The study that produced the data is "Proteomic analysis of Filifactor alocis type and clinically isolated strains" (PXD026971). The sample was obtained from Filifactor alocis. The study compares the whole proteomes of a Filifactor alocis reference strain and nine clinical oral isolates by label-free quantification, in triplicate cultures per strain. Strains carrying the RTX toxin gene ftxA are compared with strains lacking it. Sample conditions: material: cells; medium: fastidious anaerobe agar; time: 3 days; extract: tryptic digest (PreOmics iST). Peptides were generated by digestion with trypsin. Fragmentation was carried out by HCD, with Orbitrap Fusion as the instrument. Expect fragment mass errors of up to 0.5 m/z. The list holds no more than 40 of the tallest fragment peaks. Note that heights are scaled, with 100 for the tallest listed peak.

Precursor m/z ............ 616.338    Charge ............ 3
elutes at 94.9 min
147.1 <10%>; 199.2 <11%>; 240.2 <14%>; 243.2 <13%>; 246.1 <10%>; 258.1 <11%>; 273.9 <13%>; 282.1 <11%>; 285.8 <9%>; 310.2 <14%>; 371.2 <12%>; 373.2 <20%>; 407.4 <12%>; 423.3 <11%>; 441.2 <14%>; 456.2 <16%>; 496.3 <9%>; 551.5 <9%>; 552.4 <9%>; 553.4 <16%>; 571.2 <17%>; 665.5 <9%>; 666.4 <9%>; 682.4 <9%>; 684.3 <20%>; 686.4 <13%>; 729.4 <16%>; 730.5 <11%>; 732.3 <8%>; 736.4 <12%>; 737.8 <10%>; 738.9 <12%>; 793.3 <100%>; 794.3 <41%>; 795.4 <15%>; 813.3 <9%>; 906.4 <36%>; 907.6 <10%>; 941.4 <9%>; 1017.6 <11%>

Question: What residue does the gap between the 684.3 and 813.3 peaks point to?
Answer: A difference of 129.0 is observed; it matches glutamate (E), residue mass 129.0.

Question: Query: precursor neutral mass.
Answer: The neutral mass is 1845.992 Da, from (m/z − 1.00728) × 3.

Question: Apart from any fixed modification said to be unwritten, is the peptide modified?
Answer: Yep: carbamidomethylation on C2.

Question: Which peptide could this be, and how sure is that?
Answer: LC(cam)VPTIEQIGAIELYK
Match probability: 99%
Alternatives: nothing close

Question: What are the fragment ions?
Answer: 147.1 -> y1, 310.2 -> y2, 423.3 -> y3, 736.4 -> y6, 793.3 -> y7, 906.4 -> y8, 737.8 -> y13 2+, 273.9 -> b2, 373.2 -> b3, 571.2 -> b5, 684.3 -> b6, 813.3 -> b7, 941.4 -> b8, 246.1 -> a2, 794.3 -> y7 iso1, 907.6 -> y8 iso1

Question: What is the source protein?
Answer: Aminotransferase (HMPREF0389_00493, D6GSD5), residues 266 to 281.

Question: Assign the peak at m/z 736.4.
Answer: What appears at m/z 736.4 is y6, namely the last 6 residues (AIELYK), charge 1+.